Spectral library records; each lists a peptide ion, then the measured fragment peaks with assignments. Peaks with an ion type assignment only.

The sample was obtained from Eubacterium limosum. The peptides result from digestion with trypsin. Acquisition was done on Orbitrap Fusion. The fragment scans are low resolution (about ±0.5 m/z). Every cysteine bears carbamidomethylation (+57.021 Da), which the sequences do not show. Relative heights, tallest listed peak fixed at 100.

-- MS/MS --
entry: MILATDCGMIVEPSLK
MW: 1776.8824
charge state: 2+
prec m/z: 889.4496
mass|rel. int.|Ion
358.2|11|b3
426.3|14|y4-H2O
429.3|10|b4
444.2|100|y4
445.2|28|y4 iso1
555.3|33|y5-H2O
573.3|94|y5
574.4|18|y5 iso1
645.3|11|b6
672.4|47|y6
673.4|21|y6 iso1
767.5|38|y14++ or y7-H2O
785.5|24|y7
862.5|11|b8
880.7|42|precursor-H2O++
973.6|20|y9
974.4|9|y9 iso1
993.5|14|b9
1106.5|50|b10
1133.6|22|y10
1134.6|13|y10 iso1
1205.5|71|b11
1206.5|43|b11 iso1
1248.6|26|y11
1249.6|18|y11 iso1
1316.6|20|b12-H2O
1317.5|14|b12-H2O iso1
1334.6|98|b12
1335.6|68|b12 iso1
1349.5|29|y12
1350.5|29|y12 iso1
1420.7|27|y13
1421.6|23|y13 iso1
Estimated confidence: 99%